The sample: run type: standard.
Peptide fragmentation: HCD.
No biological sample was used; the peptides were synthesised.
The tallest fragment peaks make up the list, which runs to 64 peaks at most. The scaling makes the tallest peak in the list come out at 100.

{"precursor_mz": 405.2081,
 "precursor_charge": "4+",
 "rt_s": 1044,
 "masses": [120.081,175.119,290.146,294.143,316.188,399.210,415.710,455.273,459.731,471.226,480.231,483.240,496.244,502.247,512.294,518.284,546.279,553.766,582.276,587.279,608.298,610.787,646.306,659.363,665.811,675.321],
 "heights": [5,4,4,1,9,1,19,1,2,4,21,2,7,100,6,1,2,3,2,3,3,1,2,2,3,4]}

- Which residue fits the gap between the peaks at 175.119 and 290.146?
  The spacing of 115.027 matches aspartate (D), whose residue mass is 115.027.

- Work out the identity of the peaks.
  175.12	y1
290.15	y2
587.28	y5
294.14	y5^2+
415.71	y7^2+
480.23	y8^2+
553.77	y9^2+
582.28	y10^2+
610.79	y11^2+
646.31	y12^2+
483.24	y13^3+
502.25	y14^3+
455.27	b5
512.29	b6
659.36	b7
471.23	y8-H2O^2+
120.08	imm F

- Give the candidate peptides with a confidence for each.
  LGRAGGFESRPAEDR, probability 0.99